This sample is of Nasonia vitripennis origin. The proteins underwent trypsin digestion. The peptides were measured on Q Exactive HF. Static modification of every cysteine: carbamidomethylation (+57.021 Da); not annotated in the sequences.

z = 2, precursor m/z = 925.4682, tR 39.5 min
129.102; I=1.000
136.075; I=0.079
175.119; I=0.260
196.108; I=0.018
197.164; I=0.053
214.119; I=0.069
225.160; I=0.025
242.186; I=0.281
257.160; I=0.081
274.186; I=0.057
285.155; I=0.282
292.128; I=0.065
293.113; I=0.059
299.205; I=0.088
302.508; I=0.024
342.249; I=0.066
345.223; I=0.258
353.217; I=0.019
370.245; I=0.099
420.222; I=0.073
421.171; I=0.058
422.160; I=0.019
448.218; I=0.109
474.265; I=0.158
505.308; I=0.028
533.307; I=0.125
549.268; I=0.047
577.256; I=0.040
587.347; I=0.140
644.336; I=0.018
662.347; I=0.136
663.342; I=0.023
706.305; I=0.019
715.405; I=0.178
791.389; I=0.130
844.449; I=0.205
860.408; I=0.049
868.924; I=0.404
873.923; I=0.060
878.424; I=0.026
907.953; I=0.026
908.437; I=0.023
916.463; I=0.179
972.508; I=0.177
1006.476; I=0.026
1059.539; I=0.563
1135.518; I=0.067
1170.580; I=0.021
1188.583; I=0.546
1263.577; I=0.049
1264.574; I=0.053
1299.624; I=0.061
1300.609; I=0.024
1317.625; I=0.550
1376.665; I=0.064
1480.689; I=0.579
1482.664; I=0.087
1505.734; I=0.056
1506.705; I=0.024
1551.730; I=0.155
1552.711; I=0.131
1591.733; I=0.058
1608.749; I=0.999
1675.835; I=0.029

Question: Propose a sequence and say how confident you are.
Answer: LKGAYEESQEQLEAVR
Confidence in the match: near certain

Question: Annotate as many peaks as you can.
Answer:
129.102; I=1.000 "unassigned"
136.075; I=0.079 "Imm-Y"
175.119; I=0.260 "y1"
196.108; I=0.018 "unassigned"
197.164; I=0.053 "unassigned"
214.119; I=0.069 "unassigned"
225.160; I=0.025 "b2-NH3"
242.186; I=0.281 "b2"
257.160; I=0.081 "y2-NH3"
274.186; I=0.057 "y2"
285.155; I=0.282 "unassigned"
292.128; I=0.065 "internal GAY"
293.113; I=0.059 "internal YE"
299.205; I=0.088 "b3"
302.508; I=0.024 "unassigned"
342.249; I=0.066 "a4"
345.223; I=0.258 "y3"
353.217; I=0.019 "b4-NH3"
370.245; I=0.099 "b4"
420.222; I=0.073 "internal KGAY"
421.171; I=0.058 "internal GAYE"
422.160; I=0.019 "unassigned"
448.218; I=0.109 "unassigned"
474.265; I=0.158 "y4"
505.308; I=0.028 "a5"
533.307; I=0.125 "b5"
549.268; I=0.047 "unassigned"
577.256; I=0.040 "unassigned"
587.347; I=0.140 "y5"
644.336; I=0.018 "b6-H2O"
662.347; I=0.136 "b6"
663.342; I=0.023 "unassigned"
706.305; I=0.019 "unassigned"
715.405; I=0.178 "y6"
791.389; I=0.130 "b7"
844.449; I=0.205 "y7"
860.408; I=0.049 "b8-H2O"
868.924; I=0.404 "y15 2+"
873.923; I=0.060 "unassigned"
878.424; I=0.026 "b8"
907.953; I=0.026 "unassigned"
908.437; I=0.023 "unassigned"
916.463; I=0.179 "prec-H2O 2+"
972.508; I=0.177 "y8"
1006.476; I=0.026 "b9"
1059.539; I=0.563 "y9"
1135.518; I=0.067 "b10"
1170.580; I=0.021 "y10-H2O"
1188.583; I=0.546 "y10"
1263.577; I=0.049 "b11"
1264.574; I=0.053 "b11 iso1"
1299.624; I=0.061 "y11-H2O"
1300.609; I=0.024 "y11-NH3"
1317.625; I=0.550 "y11"
1376.665; I=0.064 "b12"
1480.689; I=0.579 "y12"
1482.664; I=0.087 "unassigned"
1505.734; I=0.056 "unassigned"
1506.705; I=0.024 "unassigned"
1551.730; I=0.155 "y13"
1552.711; I=0.131 "unassigned"
1591.733; I=0.058 "y14-NH3"
1608.749; I=0.999 "y14"
1675.835; I=0.029 "unassigned"